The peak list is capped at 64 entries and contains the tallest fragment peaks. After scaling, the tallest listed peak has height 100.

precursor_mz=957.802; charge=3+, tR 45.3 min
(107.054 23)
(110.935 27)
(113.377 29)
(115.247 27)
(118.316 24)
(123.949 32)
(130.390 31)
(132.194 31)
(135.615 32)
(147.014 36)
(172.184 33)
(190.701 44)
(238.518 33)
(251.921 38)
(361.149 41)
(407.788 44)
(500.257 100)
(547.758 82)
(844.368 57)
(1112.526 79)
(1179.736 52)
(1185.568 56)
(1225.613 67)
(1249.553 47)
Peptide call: DAENKPVEGTAILGQVDILNM(+15.99)M(+15.99)PNNR - 0.60
Precursor neutral mass: 2870.384 Da
Fragment annotation: 500.257: y4, 1249.553: y10, 1112.526: b11, 1225.613: b12, 844.368: y7-CH4SO, 1185.568: y10-CH4SO, 547.758: b11-H2O++

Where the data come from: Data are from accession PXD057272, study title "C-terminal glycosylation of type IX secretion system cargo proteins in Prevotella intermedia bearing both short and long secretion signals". Taxon: Prevotella intermedia ATCC 25611 = DSM 20706. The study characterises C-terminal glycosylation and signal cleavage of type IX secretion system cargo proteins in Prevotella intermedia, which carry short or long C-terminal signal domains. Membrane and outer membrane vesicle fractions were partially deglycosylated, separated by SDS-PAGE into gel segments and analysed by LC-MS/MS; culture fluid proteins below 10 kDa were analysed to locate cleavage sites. Sample conditions: strain: ATCC 25611; medium: brain-heart infusion and tryptic soy broth with hemin, vitamin K and cysteine; time: 24 h growth. The sample was digested using trypsin. Instrument of acquisition: Orbitrap Fusion Lumos.